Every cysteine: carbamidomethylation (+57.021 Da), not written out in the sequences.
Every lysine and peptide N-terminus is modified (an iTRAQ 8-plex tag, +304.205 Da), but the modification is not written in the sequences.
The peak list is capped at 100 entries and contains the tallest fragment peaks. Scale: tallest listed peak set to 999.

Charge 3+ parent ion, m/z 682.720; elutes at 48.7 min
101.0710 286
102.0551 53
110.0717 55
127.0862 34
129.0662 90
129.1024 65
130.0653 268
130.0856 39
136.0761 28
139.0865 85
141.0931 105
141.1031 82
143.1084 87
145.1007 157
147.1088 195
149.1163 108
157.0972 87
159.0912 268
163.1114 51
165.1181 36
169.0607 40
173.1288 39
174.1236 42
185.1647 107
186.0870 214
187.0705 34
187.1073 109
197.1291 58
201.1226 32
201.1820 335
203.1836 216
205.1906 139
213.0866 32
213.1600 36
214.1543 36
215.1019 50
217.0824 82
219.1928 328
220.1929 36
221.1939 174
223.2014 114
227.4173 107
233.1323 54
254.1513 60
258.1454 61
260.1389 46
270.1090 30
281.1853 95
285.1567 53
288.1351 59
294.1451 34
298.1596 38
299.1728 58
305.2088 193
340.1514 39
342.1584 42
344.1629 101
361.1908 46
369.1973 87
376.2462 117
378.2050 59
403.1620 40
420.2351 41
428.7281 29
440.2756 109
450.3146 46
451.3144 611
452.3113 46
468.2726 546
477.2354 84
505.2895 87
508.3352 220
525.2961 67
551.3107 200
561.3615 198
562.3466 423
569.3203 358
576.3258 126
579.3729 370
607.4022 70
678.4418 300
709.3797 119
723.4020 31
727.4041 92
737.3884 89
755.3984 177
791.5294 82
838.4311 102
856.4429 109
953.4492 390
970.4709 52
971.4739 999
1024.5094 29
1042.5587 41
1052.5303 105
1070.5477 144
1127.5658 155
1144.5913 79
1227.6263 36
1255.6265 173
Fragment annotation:
y1	451.31
y2	579.37
y3	678.44
y4	791.53
b1	468.27
b2	569.32
b3	755.40
b4	856.44
b5	971.47
b6	1070.55
b7	1127.57
b8	1255.63
y2-18	561.36
y2-17	562.35
b2-18	551.31
b3-18	737.39
b4-18	838.43
b5-18	953.45
b6-18	1052.53
a1	440.28
a3	727.40
a8	1227.63
int VG-28	129.10
int VG	157.10
int LV-28	185.16
int GQ	186.09
int DV-28	187.11
int LV	213.16
int DV	215.10
int TD	217.08
int TW-28	260.14
int VGQ	285.16
int TW	288.14
int WTD	403.16
imm. Q	101.07
imm. Y	136.08
imm. W	159.09
cleaved tag	305.21
Proposed peptide: YTWTDVGQLVQK (99%)
Modified residues: only the fixed ones
Calculated monoisotopic mass: 2045.1407 Da
Explained intensity: 59%
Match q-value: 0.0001
From protein: Glycogen debranching enzyme (AGL, A0A452FWP3)
Location: 198-209
Observed mass: 2045.138 Da
Stretches of unproven order: none

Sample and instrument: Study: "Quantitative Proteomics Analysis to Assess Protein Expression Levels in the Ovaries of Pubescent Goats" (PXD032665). Taxon: Capra hircus. The proteins underwent trypsin digestion. Analysis was carried out on Q Exactive HF.